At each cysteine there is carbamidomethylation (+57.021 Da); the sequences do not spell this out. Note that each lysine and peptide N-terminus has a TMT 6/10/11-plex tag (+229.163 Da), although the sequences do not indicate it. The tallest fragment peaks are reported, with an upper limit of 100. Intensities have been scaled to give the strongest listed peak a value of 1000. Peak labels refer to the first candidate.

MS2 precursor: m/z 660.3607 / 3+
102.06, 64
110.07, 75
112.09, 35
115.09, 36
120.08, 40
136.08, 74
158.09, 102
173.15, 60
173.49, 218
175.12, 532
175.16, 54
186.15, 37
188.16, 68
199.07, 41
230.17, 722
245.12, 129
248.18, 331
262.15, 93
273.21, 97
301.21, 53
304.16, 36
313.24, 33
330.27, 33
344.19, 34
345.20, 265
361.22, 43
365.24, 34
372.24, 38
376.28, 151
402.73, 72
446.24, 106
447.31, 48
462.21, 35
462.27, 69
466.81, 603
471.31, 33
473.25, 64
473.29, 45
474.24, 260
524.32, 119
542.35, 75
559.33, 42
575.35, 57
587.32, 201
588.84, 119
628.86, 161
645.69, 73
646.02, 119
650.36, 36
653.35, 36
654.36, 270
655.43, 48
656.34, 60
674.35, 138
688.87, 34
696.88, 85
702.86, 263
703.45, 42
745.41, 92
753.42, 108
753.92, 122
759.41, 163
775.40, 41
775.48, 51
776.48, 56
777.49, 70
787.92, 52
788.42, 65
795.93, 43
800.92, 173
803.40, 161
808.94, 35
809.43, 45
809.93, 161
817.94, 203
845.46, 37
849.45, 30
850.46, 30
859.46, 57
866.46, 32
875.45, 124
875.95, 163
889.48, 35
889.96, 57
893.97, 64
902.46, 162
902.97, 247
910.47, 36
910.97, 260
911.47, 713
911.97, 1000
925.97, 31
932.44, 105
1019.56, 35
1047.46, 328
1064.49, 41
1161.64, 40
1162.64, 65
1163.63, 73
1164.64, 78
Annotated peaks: 175.12 (y1 +R), 262.15 (y2 +S), 361.22 (y3 +V), 462.27 (y4 +T), 575.35 (y5 +L), 466.81 (y6 2+ +K), 524.32 (y7 2+ +D), 588.84 (y8 2+ +E), 696.88 (y10 2+ +SE), 753.42 (y11 2+ +L), 817.94 (y12 2+ +E), 345.20 (b1 +D), 474.24 (b2 +E), 587.32 (b3 +L), 674.35 (b4 +S), 803.40 (b5 +E), 932.44 (b6 +E), 1047.46 (b7 +D), 702.86 (b8 2+ +K), 759.41 (b9 2+ +L), 809.93 (b10 2+ +T), 859.46 (b11 2+ +V), 158.09 (y1-NH3), 245.12 (y2-NH3), 344.19 (y3-NH3), 808.94 (y12-H2O 2+), 809.43 (y12-NH3 2+), 656.34 (b4-H2O), 800.92 (b10-H2O 2+), 850.46 (b11-H2O 2+), 893.97 (b12-H2O 2+), 446.24 (a2), 559.33 (a3), 775.40 (a5), 654.36 (precursor-H2O 3+), 473.29 (internal-DK), 102.06 (E immonium), 112.09 (R-NH3 immonium), 230.17 (cleaved tag), 753.92 (y11 2+ iso1)
Putative peptide: DELSEEDKLTVSR
ID confidence: 99%
Mods: only the fixed ones | Formula: C78[13C]8H145N19[15N]2O31 | Calculated mass: 1978.0624 Da | Cleavages seen: 12 of 12 | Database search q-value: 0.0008 | Observed mass: 1978.060 Da | Residues whose order the peaks leave open: none

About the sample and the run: The material is from Sus scrofa domesticus. Recorded for this sample: strain: Large White; material: myocardial tissue. Cleavage enzyme: trypsin. Mass spectrometer Orbitrap Fusion, fragmentation HCD.